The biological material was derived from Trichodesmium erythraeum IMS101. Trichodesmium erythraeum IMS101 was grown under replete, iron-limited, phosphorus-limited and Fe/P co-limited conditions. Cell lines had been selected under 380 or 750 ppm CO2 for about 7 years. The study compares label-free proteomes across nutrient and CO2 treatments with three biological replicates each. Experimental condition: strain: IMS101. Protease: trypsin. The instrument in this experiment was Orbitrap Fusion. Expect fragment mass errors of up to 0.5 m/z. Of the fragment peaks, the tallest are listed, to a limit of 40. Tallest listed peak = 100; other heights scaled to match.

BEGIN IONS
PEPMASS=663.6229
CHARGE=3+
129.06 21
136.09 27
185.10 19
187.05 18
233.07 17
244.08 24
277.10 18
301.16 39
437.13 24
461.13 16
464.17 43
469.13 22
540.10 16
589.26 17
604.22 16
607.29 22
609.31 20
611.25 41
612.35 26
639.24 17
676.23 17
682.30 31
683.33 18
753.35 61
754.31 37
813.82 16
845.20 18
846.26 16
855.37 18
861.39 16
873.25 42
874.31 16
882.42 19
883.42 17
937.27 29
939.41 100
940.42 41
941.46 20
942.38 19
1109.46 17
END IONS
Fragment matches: y1-H2O 129.06 | Imm-Y 136.09 | b2-H2O 187.05 | y2 244.08 | y3 301.16 | y4 464.17 | b8++ 469.13 | b5 604.22 | y5 611.25 | y6 682.30 | y6 isotope 683.33 | y7 753.35 | y7 isotope 754.31 | b15++ 845.20 | b16++ 873.25 | y8 882.42 | b8 937.27 | y9 939.41 | y9 isotope 940.42 | y11 1109.46
Leading candidate: M[Oxidation]GM[Oxidation]DHFEGIGEAAFYGPK - near certain
Mods: oxidation on M1 and oxidation on M3
Bonds covered: 11 of 17
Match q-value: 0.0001
Protein match: Threonine--tRNA ligase (thrS, Q115S7)
Protein positions: 418-435
Measured neutral mass: 1987.847 Da
Stretches of unproven order: M1-H5, F6-E7, P17-K18